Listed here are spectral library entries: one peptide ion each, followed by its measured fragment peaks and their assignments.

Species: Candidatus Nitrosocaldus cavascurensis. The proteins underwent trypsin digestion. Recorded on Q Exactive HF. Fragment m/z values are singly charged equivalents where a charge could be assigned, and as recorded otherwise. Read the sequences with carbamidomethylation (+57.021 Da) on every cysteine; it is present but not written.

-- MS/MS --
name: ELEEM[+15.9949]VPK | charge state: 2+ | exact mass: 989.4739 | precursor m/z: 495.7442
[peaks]
  70.066 : 217 = immonium P
  72.081 : 54 = immonium V
  84.045 : 275 = immonium E-H2O
  84.081 : 146 = immonium K-NH3
  86.097 : 664 = immonium L/I
  101.071 : 308
  102.055 : 446 = a1
  110.072 : 52
  120.081 : 271
  129.066 : 64
  129.102 : 173 = y1-H2O
  130.086 : 59 = y1-NH3
  140.071 : 33
  141.066 : 50
  147.113 : 226 = y1
  169.097 : 34
  175.119 : 61
  184.108 : 34
  185.092 : 39
  197.129 : 807 = VP internal
  209.092 : 41
  211.318 : 40
  212.103 : 38
  213.087 : 43
  215.139 : 600 = a2
  219.116 : 35
  225.123 : 208 = b2-H2O
  226.155 : 119 = y2-H2O
  233.165 : 290
  241.082 : 60 = EE-H2O internal
  243.134 : 88 = b2
  244.166 : 1000 = y2
  259.093 : 77 = EE internal
  261.160 : 86
  277.085 : 87 = EM[+15.9949] internal
  324.671 : 36
  343.233 : 146 = y3
  354.167 : 42 = b3-H2O
  380.717 : 44
  388.117 : 344 = EEM[+15.9949]-H2O internal
  390.209 : 115
  406.128 : 157 = EEM[+15.9949] internal
  459.191 : 36
  483.208 : 111 = b4-H2O
  490.269 : 146 = y4
  505.236 : 42
  537.304 : 31
  555.313 : 80 = y5-CH4SO
  601.298 : 74 = y5-H2O
  602.289 : 698 = y5-NH3
  612.234 : 30
  619.311 : 337 = y5
  630.244 : 37 = b5-H2O
  648.336 : 40
  666.346 : 237
  684.355 : 159 = y6-CH4SO
  712.336 : 310
  713.324 : 114
  730.346 : 366 = y6-H2O
  748.354 : 430 = y6
  760.427 : 81
  908.474 : 146
  990.498 : 55
  991.573 : 122
ID confidence: very strong

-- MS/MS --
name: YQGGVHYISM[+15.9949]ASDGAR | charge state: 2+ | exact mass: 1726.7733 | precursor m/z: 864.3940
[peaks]
  136.076 : 147 = immonium Y
  175.119 : 50 = y1
  181.097 : 70
  273.135 : 25
  275.103 : 30 = b2-NH3
  292.129 : 103 = b2
  297.156 : 21
  301.129 : 42
  301.151 : 26
  303.177 : 292 = y3
  342.177 : 22 = QGGV internal
  349.151 : 25 = b3
  351.178 : 30 = GGVH internal
  375.170 : 20
  406.173 : 57 = b4
  418.206 : 20 = y4
  460.219 : 28
  477.245 : 74 = a5
  503.247 : 33 = b9++
  505.239 : 73 = b5
  514.240 : 29
  576.275 : 50 = y6
  609.360 : 20
  614.304 : 99 = a6
  627.326 : 18
  631.342 : 107
  642.299 : 178 = b6
  659.310 : 25 = y7-CH4SO
  723.300 : 19
  737.310 : 20
  742.857 : 20
  744.335 : 21
  746.341 : 167 = y8-CH4SO
  773.424 : 21
  777.368 : 90 = a7
  786.319 : 22
  788.352 : 16
  800.449 : 157
  805.363 : 156 = b7
  810.341 : 170 = y8
  845.464 : 26
  846.464 : 48
  855.375 : 106
  859.426 : 220 = y9-CH4SO
  883.412 : 21
  891.455 : 22
  918.445 : 115 = b8
  923.425 : 166 = y9
  1005.484 : 24 = b9
  1022.490 : 225 = y10-CH4SO
  1036.420 : 34
  1086.490 : 204 = y10
  1159.547 : 361 = y11-CH4SO
  1223.545 : 324 = b11
  1361.602 : 52
  1372.659 : 244 = y14-CH4SO
  1421.659 : 36
  1425.623 : 19 = b13
  1436.656 : 221 = y14
  1628.744 : 78
  1645.767 : 93
  1663.782 : 1000
  1692.739 : 88
  1728.780 : 606
ID confidence: very strong

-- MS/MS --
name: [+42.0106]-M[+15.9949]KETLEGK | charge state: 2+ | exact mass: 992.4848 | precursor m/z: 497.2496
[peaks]
  70.066 : 90
  72.081 : 100
  84.081 : 372 = immonium K-NH3
  86.097 : 129 = immonium L/I
  98.060 : 228
  102.055 : 51 = immonium E
  110.071 : 99
  112.087 : 80
  120.081 : 90
  129.102 : 936 = y1-H2O
  130.086 : 124 = y1-NH3
  136.076 : 48
  145.097 : 99
  147.113 : 134 = y1
  157.108 : 52
  158.964 : 163
  162.058 : 80 = a1
  173.092 : 60
  175.119 : 210
  179.090 : 59
  186.123 : 141 = y2-H2O
  190.053 : 495 = b1
  204.134 : 589 = y2
  209.986 : 128
  240.134 : 53
  254.150 : 73 = b2-CH4SO
  276.166 : 283
  315.165 : 98 = y3-H2O
  322.187 : 198
  326.159 : 70
  333.177 : 90 = y3
  338.216 : 67
  344.168 : 177
  372.297 : 74
  383.191 : 56 = b3-CH4SO
  394.212 : 82 = y7-NH3++
  400.822 : 60
  402.874 : 87
  418.867 : 72
  436.216 : 147
  457.205 : 162
  460.823 : 125
  466.210 : 1000
  476.215 : 726
  478.833 : 453
  489.224 : 538
  489.717 : 112
  508.174 : 63
  547.309 : 237 = y5
  601.317 : 73
  604.306 : 86
  612.236 : 53
  652.291 : 284
  658.339 : 75 = y6-H2O
  676.351 : 375 = y6
  804.446 : 670 = y7
  817.370 : 93
  820.359 : 82
  911.429 : 75
  913.438 : 60
  929.492 : 898
  955.456 : 108
  973.470 : 107
  993.499 : 847
ID confidence: very strong

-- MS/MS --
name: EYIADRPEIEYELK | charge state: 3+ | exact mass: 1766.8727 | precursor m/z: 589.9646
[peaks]
  129.102 : 129 = y1-H2O
  130.086 : 72 = y1-NH3
  136.076 : 286 = immonium Y
  147.113 : 152 = y1
  158.964 : 45
  172.072 : 24
  173.129 : 49
  183.149 : 19
  187.144 : 42
  201.123 : 20
  202.086 : 20
  204.134 : 21
  210.121 : 45
  215.139 : 42
  220.097 : 19
  223.107 : 58
  242.186 : 20 = y2-H2O
  244.166 : 33
  247.108 : 162
  249.160 : 21
  251.102 : 29
  260.197 : 144 = y2
  265.118 : 280 = a2
  271.140 : 20
  275.102 : 48 = b2-H2O
  293.113 : 98 = b2
  317.902 : 20
  360.191 : 28
  388.186 : 53 = b3-H2O
  453.878 : 41
  497.663 : 25
  525.264 : 21
  552.300 : 45 = y4
  581.257 : 45
  661.386 : 23
  680.324 : 30
  681.339 : 29 = y5
  688.332 : 25
  811.394 : 94 = b13++
  843.381 : 23
  851.391 : 30
  854.414 : 23
  924.477 : 65
  930.422 : 62
  966.417 : 81
  972.332 : 31
  974.454 : 48 = b8
  1017.452 : 44
  1020.524 : 39 = y8
  1032.462 : 46
  1067.462 : 71
  1103.499 : 194
  1176.621 : 156 = y9
  1180.441 : 90
  1188.585 : 43 = a10
  1216.585 : 189 = b10
  1291.653 : 226 = y10
  1329.664 : 33
  1344.681 : 29 = y11-H2O
  1355.672 : 33
  1362.689 : 1000 = y11
  1468.766 : 66
  1475.774 : 370 = y12
  1638.833 : 23 = y13
ID confidence: very strong

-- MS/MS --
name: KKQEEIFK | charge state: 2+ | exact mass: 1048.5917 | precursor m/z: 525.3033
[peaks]
  84.081 : 479 = immonium K-NH3
  85.065 : 12
  86.097 : 65 = immonium L/I
  101.107 : 35 = a1
  110.071 : 15
  120.081 : 60 = immonium F
  129.102 : 398 = y1-H2O
  130.086 : 70 = y1-NH3
  147.113 : 156 = y1
  158.964 : 134
  169.052 : 13
  175.118 : 39
  210.711 : 30
  240.170 : 17 = b2-NH3
  257.196 : 33 = b2
  276.169 : 22 = y2-H2O
  294.181 : 102 = y2
  301.057 : 24
  303.054 : 16
  316.881 : 14
  334.892 : 15
  364.718 : 32
  371.784 : 19
  374.852 : 57
  387.149 : 32 = QEE internal
  392.863 : 50
  407.264 : 20 = y3
  410.834 : 30
  410.868 : 38
  428.878 : 39
  447.819 : 40
  470.193 : 29
  480.207 : 36
  486.209 : 31
  489.776 : 21
  507.789 : 67
  510.221 : 29
  510.715 : 20
  515.740 : 24
  516.223 : 41
  516.713 : 35
  536.306 : 27 = y4
  628.325 : 17
  643.335 : 28 = b5
  665.347 : 36 = y5
  722.391 : 13
  728.428 : 15 = a6
  739.396 : 19 = b6-NH3
  756.423 : 79 = b6
  775.398 : 54 = y6-H2O
  776.383 : 62 = y6-NH3
  793.407 : 141 = y6
  875.492 : 34 = a7
  903.494 : 56 = b7
  921.500 : 235 = y7
  930.185 : 13
  935.392 : 13
  1010.467 : 57
  1011.414 : 82
  1026.442 : 295
  1028.417 : 109
  1032.567 : 137
  1048.422 : 1000
  1049.598 : 596 = precursor
ID confidence: very strong

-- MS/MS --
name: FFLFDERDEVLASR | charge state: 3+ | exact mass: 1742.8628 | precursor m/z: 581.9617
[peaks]
  120.081 : 544 = immonium F
  129.102 : 27
  136.076 : 211
  158.964 : 134
  167.055 : 18
  174.938 : 76
  175.034 : 39
  175.119 : 65 = y1
  199.108 : 70
  201.123 : 31
  209.962 : 35
  209.976 : 26
  210.875 : 18
  227.102 : 266
  233.128 : 138
  233.164 : 38
  246.127 : 49
  261.123 : 112
  262.150 : 32 = y2
  267.149 : 364 = a2
  295.144 : 106 = b2
  326.171 : 182
  333.187 : 19 = y3
  333.840 : 17
  343.206 : 18
  375.236 : 38
  389.149 : 20
  390.165 : 139
  425.239 : 45
  446.271 : 23 = y4
  450.834 : 64
  461.239 : 62
  468.844 : 56
  477.997 : 20
  488.316 : 61
  489.233 : 45
  491.290 : 28
  525.771 : 19
  528.775 : 30 = y9-H2O++
  544.777 : 21
  545.341 : 35 = y5
  560.307 : 21
  567.287 : 44
  572.821 : 21
  575.350 : 371
  595.292 : 46 = y10++
  661.387 : 83
  674.419 : 566
  674.484 : 23
  716.862 : 29 = y12-NH3++
  773.488 : 557
  789.412 : 20 = y7
  884.517 : 64
  889.496 : 26
  890.503 : 31
  896.423 : 28
  902.530 : 542
  945.509 : 57 = y8
  999.583 : 879
  1074.552 : 424 = y9
  1162.643 : 208
  1336.648 : 403 = y11
  1449.733 : 1000 = y12
  1596.801 : 318 = y13
ID confidence: very strong